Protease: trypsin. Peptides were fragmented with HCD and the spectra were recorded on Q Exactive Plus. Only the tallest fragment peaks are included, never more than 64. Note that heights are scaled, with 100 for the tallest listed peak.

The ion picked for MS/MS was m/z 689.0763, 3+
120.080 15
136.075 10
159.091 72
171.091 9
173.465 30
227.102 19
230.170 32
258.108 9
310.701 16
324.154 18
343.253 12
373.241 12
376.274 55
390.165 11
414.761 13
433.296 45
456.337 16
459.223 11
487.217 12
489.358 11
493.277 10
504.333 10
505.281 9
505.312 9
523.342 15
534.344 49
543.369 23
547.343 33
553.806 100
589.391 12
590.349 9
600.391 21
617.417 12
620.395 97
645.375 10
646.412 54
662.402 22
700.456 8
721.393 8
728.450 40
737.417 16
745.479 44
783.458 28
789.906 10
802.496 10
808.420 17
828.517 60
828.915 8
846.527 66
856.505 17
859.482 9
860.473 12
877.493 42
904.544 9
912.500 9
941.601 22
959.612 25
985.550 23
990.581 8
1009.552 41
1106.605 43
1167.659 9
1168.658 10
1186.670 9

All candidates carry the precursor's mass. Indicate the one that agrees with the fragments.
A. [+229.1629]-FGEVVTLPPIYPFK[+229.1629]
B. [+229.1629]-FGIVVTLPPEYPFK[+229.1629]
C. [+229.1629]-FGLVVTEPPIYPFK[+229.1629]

[+229.1629]-FGIVVTLPPEYPFK[+229.1629], choice B. b and y ions matched in the spectrum: 5 for A, 15 for B and 9 for C.

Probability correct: 99%
Peak assignments:
imm. F	120.080
imm. Y	136.075
int(PE)	227.102
tag ion	230.170
y3++	310.701
int(PPE)	324.154
y1	376.274
int(PEY)	390.165
int(PPEY)	487.217
y6++	505.281
y2	523.342
b3	547.343
y7++	553.806
y3	620.395
b4	646.412
b5	745.479
y4	783.458
b6-H2O	828.517
b6	846.527
y5	912.500
b7-H2O	941.601
b7	959.612
y6	1009.552
y7	1106.605